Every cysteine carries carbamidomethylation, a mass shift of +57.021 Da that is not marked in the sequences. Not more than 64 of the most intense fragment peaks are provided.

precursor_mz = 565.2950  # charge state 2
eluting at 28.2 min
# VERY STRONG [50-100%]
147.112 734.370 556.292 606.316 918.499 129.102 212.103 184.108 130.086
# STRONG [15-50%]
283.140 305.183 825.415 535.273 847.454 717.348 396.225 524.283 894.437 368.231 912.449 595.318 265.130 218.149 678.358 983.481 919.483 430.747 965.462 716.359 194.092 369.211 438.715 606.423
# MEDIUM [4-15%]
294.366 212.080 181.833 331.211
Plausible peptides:
  QT(-h2o)AIQATESAK: 0.90
PTMs: dehydration on T2
Elemental formula: C47H80N14O18
Explained intensity: 89%
Backbone bonds with an ion: 8 of 10
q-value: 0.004
Source protein: LEA5 (RvY_18026-1, A0A1D1W653)
Protein positions: 453-463
Precursor neutral mass: 1128.575 Da
Residues the ladder does not order: Q1-T2, T7-E8
Ion assignments: {"147.112": "y1 +K", "218.149": "y2 +A", "305.183": "y3 +S", "535.273": "y5 +TE", "606.316": "y6 +A", "734.370": "y7 +Q", "847.454": "y8 +I", "918.499": "y9 +A", "212.103": "b2 +QT(-h2o)", "283.140": "b3 +A", "396.225": "b4 +I", "524.283": "b5 +Q", "595.318": "b6 +A", "825.415": "b8 +TE", "912.449": "b9 +S", "983.481": "b10 +A", "129.102": "y1-H2O", "130.086": "y1-NH3", "716.359": "y7-H2O", "717.348": "y7-NH3", "194.092": "b2-H2O", "265.130": "b3-H2O", "678.358": "b7-H2O", "894.437": "b9-H2O", "965.462": "b10-H2O", "184.108": "a2", "368.231": "a4", "556.292": "precursor-H2O^2"}

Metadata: The study covers Ramazzottius varieornatus and Hypsibius exemplaris. The sample: material: storage cells; treatment: starved 48 h. Peptides were produced with trypsin as the protease. Instrument: Orbitrap Exploris 480, HCD.